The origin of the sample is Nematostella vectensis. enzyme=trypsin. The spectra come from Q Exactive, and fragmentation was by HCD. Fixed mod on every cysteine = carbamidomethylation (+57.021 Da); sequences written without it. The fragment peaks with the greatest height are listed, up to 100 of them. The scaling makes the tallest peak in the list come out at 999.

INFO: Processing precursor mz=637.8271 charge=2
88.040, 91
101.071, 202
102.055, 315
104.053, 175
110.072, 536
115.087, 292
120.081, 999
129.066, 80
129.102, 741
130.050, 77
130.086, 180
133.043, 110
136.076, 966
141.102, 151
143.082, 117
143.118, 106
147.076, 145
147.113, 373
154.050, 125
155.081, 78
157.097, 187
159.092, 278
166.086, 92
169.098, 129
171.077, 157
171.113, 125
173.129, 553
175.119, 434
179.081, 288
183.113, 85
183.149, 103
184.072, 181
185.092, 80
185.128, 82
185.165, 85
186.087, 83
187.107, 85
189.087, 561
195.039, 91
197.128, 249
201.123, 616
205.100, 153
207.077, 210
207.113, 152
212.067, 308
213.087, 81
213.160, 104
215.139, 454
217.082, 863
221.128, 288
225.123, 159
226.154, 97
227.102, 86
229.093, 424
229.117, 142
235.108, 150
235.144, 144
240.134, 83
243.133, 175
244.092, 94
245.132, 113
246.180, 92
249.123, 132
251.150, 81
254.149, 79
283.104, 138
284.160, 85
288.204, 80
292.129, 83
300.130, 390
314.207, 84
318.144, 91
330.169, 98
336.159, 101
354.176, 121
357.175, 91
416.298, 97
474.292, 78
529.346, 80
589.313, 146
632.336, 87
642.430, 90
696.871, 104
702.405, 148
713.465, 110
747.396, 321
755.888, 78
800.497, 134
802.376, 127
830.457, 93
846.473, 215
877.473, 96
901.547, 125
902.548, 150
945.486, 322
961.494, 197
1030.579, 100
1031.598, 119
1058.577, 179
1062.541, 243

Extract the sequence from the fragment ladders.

Precursor neutral mass is 1273.640 Da (m/z 637.8271, charge state 2+).

Stepping through the y ions from the C-terminus, beginning from water plus a proton (19.018):
y1 147.113: +128.095 = K
y2 246.180: +99.067 = V
y4 474.292: +228.112 = a gap consistent with D + L/I, or E + V, or M + P
y5 589.313: +115.021 = D
y6 702.405: +113.092 = L/I
y7 830.457: +128.052 = Q
y8 945.486: +115.029 = D
y9 1058.577: +113.091 = L/I
Last y ion to MH+: 216.07 = a gap consistent with D + T, or E + S

b ions read from the N-terminal end; the starting point is a proton (1.007):
b2 217.082: +216.075 = a gap consistent with D + T, or E + S
b3 330.169: +113.087 = L/I

From these steps alone: <216.075>LDQLD<228.112>VK. I and L are not distinguished.

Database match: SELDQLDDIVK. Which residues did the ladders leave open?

- SE: calculated 216.075, observed 216.075
- DI: calculated 228.111, observed 228.112
Peptide mass: 1273.640 Da (calculated).

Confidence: very strong, 99%
Ions assigned: D immonium 88.040, Q immonium 101.071, E immonium 102.055, y1-18 129.102, y1-17 130.086, y1 147.113, a2 189.087, b2 217.082, y2 246.180, b3 330.169, y4 474.292, y5 589.313, y6 702.405, y7 830.457, y8 945.486, y9 1058.577